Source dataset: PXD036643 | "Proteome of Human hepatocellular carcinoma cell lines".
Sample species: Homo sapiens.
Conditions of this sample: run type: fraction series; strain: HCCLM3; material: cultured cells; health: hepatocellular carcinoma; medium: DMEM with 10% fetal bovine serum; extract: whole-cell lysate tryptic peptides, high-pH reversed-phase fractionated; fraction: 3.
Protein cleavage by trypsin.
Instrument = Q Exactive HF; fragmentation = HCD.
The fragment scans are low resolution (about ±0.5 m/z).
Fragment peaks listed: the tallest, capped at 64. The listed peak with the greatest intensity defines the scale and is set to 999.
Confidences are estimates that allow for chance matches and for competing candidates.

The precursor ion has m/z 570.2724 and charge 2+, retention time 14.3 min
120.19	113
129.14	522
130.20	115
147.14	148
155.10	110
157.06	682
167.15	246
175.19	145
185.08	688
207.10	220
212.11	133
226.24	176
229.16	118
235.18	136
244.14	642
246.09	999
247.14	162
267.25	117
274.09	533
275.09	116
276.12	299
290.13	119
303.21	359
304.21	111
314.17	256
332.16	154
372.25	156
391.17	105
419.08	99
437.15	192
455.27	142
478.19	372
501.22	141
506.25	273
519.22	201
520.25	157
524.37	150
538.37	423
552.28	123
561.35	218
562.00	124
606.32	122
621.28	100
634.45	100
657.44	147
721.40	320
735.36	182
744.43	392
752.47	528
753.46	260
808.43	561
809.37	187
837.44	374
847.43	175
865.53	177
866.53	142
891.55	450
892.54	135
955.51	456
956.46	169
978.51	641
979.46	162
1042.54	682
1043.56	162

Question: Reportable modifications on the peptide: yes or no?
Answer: Yes: oxidation on M7.

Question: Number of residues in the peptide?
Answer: Its length is 10 residues.

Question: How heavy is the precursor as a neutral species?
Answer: The m/z less the proton mass (1.00728), all multiplied by 2, is 1138.530 Da.

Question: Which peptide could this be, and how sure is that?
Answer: PSFSSDM(ox)KPK (confidence 0.99)

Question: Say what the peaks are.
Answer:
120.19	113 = imm(F)
129.14	522 = y1-H2O
130.20	115 = unassigned
147.14	148 = y1
155.10	110 = unassigned
157.06	682 = a2
167.15	246 = b2-H2O
175.19	145 = unassigned
185.08	688 = b2
207.10	220 = unassigned
212.11	133 = unassigned
226.24	176 = y2-H2O
229.16	118 = unassigned
235.18	136 = unassigned
244.14	642 = y2
246.09	999 = unassigned
247.14	162 = unassigned
267.25	117 = unassigned
274.09	533 = unassigned
275.09	116 = unassigned
276.12	299 = unassigned
290.13	119 = unassigned
303.21	359 = unassigned
304.21	111 = unassigned
314.17	256 = b3-H2O
332.16	154 = b3
372.25	156 = y3
391.17	105 = a4
419.08	99 = b4
437.15	192 = unassigned
455.27	142 = unassigned
478.19	372 = y8++
501.22	141 = unassigned
506.25	273 = b5
519.22	201 = y4
520.25	157 = unassigned
524.37	150 = unassigned
538.37	423 = unassigned
552.28	123 = unassigned
561.35	218 = parent-H2O++
562.00	124 = unassigned
606.32	122 = unassigned
621.28	100 = b6
634.45	100 = y5
657.44	147 = unassigned
721.40	320 = y6
735.36	182 = unassigned
744.43	392 = unassigned
752.47	528 = unassigned
753.46	260 = unassigned
808.43	561 = y7
809.37	187 = y7 iso1
837.44	374 = unassigned
847.43	175 = unassigned
865.53	177 = unassigned
866.53	142 = unassigned
891.55	450 = unassigned
892.54	135 = unassigned
955.51	456 = y8
956.46	169 = y8 iso1
978.51	641 = unassigned
979.46	162 = unassigned
1042.54	682 = y9
1043.56	162 = y9 iso1

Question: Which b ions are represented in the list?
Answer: b2, b3, b4, b5 and b6.

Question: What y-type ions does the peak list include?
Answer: y1, y2, y3, y4, y5, y6, y7, y8 and y9.

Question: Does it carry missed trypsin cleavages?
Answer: No missed sites.

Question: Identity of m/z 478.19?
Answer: What appears at m/z 478.19 is y8++, namely the last 8 residues (FSSDMKPK), charge 2+.